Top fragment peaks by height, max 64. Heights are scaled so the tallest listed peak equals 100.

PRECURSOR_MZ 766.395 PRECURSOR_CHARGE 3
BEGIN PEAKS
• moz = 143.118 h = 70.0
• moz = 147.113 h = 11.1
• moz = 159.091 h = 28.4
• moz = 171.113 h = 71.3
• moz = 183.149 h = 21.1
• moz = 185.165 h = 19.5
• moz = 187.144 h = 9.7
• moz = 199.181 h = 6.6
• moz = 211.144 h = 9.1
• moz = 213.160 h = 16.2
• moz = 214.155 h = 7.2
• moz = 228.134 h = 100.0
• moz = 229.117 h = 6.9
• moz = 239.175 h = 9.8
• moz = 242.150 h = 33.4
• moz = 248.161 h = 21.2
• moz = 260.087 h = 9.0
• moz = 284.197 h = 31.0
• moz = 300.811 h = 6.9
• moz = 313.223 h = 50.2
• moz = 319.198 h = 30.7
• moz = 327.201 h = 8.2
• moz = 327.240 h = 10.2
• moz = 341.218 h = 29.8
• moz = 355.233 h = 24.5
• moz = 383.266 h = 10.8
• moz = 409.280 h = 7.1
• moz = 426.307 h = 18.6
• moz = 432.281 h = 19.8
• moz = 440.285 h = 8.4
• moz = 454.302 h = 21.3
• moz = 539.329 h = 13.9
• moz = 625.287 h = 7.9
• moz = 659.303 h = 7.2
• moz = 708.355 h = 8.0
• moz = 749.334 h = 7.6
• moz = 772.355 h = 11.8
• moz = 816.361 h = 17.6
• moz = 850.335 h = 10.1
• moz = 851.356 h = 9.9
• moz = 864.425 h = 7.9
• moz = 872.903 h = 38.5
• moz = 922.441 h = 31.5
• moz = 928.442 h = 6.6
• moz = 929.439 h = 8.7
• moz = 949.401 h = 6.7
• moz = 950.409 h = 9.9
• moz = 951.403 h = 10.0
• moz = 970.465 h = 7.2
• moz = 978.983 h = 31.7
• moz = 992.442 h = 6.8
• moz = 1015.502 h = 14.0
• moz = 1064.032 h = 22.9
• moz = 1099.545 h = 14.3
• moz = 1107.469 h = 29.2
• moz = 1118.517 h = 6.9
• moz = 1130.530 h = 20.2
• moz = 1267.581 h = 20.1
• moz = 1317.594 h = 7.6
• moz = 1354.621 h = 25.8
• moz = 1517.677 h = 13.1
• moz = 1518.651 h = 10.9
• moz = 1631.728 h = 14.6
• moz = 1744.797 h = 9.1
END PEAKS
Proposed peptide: VAGLLVLNYSHDYN(-17.03)HWLATK
Estimated probability: 70%
Alternative assignments: nothing close
Ions assigned: 143.118 (a2+) | 147.113 (y1+) | 159.091 (immonium W) | 171.113 (b2+) | 185.165 (int(LV-CO)) | 213.160 (int(LV)) | 228.134 (b3+) | 242.150 (int(AGL)) | 248.161 (y2+) | 284.197 (int(GLL)) | 313.223 (a4+) | 319.198 (y3+) | 327.201 (int(VLN)) | 341.218 (b4+) | 355.233 (int(AGLL)) | 383.266 (int(GLLV)) | 426.307 (a5+) | 432.281 (y4+) | 440.285 (int(LVLN)) | 454.302 (b5+) | 625.287 (y10-H2O++) | 816.361 (y13++) | 872.903 (y14++) | 922.441 (y15++) | 970.465 (y16-NH3++) | 978.983 (y16++) | 1015.502 (y8+) | 1064.032 (y18++) | 1099.545 (y19++) | 1130.530 (y9+) | 1267.581 (y10+) | 1354.621 (y11+) | 1517.677 (y12+) | 1631.728 (y13+) | 1744.797 (y14+)

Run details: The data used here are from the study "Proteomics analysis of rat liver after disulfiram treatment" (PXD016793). Species: Rattus norvegicus. The sample: strain: Sprague-Dawley; material: liver; treatment: none (standard diet alone); dose: 0 mg/kg body weight; medium: standard diet; time: 12 weeks. Enzymatic digestion was performed using trypsin. MS2 spectra: HCD, acquired on Q Exactive.